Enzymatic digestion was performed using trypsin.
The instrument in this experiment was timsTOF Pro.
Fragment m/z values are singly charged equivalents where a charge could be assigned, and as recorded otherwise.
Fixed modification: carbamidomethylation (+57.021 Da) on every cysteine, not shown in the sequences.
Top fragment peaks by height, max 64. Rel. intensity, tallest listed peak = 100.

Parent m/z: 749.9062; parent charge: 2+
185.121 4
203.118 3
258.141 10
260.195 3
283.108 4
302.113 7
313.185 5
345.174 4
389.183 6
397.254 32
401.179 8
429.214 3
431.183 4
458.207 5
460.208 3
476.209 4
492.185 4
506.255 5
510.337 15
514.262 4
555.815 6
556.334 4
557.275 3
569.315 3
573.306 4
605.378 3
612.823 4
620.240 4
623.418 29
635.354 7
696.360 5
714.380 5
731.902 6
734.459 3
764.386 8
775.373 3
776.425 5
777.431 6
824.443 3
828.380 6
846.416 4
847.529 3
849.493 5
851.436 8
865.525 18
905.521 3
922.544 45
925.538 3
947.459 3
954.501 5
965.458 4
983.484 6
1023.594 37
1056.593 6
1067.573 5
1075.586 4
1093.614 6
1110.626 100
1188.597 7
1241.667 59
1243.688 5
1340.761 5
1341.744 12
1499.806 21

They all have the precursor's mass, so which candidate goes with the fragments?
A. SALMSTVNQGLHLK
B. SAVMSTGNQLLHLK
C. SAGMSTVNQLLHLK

Answer: B (SAVMSTGNQLLHLK).

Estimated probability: 0.99
Interpreted peaks: 260.195 [y2], 397.254 [y3], 510.337 [y4], 623.418 [y5], 865.525 [y7], 922.544 [y8], 1023.594 [y9], 1110.626 [y10], 555.815 [y10++], 1241.667 [y11], 258.141 [b3], 389.183 [b4], 476.209 [b5], 734.459 [y6-NH3], 905.521 [y8-NH3], 1093.614 [y10-NH3], 612.823 [y11-NH3++], 458.207 [b5-H2O], 401.179 [TGNQ internal]